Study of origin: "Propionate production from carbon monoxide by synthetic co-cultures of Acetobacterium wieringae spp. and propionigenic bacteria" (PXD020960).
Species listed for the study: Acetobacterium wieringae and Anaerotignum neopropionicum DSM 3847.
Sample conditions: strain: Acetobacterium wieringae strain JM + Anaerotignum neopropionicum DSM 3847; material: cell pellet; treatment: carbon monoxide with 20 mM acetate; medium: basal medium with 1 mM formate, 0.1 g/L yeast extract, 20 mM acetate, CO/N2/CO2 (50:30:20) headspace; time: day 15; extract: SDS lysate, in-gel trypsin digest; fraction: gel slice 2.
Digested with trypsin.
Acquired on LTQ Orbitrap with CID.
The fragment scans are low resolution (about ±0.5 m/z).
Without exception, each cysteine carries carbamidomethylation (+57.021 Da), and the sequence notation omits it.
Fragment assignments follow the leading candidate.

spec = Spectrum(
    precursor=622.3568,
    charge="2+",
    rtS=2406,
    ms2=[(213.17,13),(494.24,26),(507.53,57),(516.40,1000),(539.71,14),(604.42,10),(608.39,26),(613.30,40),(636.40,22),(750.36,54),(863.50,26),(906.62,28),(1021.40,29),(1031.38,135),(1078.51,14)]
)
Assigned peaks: b(2) (213.17) | b(5) (494.24) | y(10)-18^2 (507.53) | y(10)^2 (516.40) | b(6) (608.39) | prec-18^2 (613.30) | y(6) (636.40) | y(7) (750.36) | y(8) (863.50) | b(9) (906.62) | b(10) (1021.40) | y(10) (1031.38) | b(11) (1078.51)
ID: VLPALNGKLDGF
Assignment confidence: almost certain
Modified residues: none | Theoretical neutral mass: 1242.6972 Da | Error: +1.5 ppm | Bond coverage: 7 of 11 | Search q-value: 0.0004 | From protein: Glyceraldehyde-3-phosphate dehydrogenase (gap, A0A5D0WNV3) | Location: 219-230 | Species: Acetobacterium wieringae | Peptide ends: one end was not made by the enzyme | Order not fixed by the main ion series: V1-L2, P3-A4, G7-L9